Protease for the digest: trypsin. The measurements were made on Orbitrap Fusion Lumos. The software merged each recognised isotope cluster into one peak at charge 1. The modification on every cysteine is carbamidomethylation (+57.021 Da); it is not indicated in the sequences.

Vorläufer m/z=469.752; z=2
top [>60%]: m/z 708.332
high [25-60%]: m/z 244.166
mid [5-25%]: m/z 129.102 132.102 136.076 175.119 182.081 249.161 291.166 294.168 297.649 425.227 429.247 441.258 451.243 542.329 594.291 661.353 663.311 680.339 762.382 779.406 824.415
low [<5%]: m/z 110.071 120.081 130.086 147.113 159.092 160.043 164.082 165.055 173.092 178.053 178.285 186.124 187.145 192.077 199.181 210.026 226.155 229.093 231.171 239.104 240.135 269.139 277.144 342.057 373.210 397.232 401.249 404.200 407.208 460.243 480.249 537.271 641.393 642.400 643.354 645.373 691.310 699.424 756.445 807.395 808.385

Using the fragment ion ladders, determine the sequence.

For precursor m/z 469.752 and charge 2+: neutral mass 937.489 Da.

The b ions, taken from the N-terminus, build up from a proton (1.007):
b2 294.168: +293.161 = a gap (could be H + R, in either order)
b3 480.249: +186.081 = W
b4 537.271: +57.022 = G
b5 594.291: +57.020 = G
b6 708.332: +114.041 = N
b7 807.395: +99.063 = V
From the last b ion up to MH+ less water: 113.09 = L/I

These singly charged ions give only part of the sequence: [293.161]WGGNVL. Leu and Ile weigh the same, so both are written L.

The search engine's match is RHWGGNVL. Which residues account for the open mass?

RH weighs 293.160, for the gap of 293.161.
Its calculated mass is 937.488 Da, and the precursor gives 937.489.

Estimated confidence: 98%
Peaks accounted for: 110.07 is imm. H | 132.10 is y1 | 159.09 is imm. W | 229.09 is int. GGN | 231.17 is y2 | 269.14 is b4^2 | 277.14 is b2-NH3 | 294.17 is b2 | 297.65 is b5^2 | 404.20 is b7^2 | 480.25 is b3 | 537.27 is b4 | 594.29 is b5 | 680.34 is a6 | 691.31 is b6-NH3 | 708.33 is b6 | 779.41 is a7 | 807.40 is b7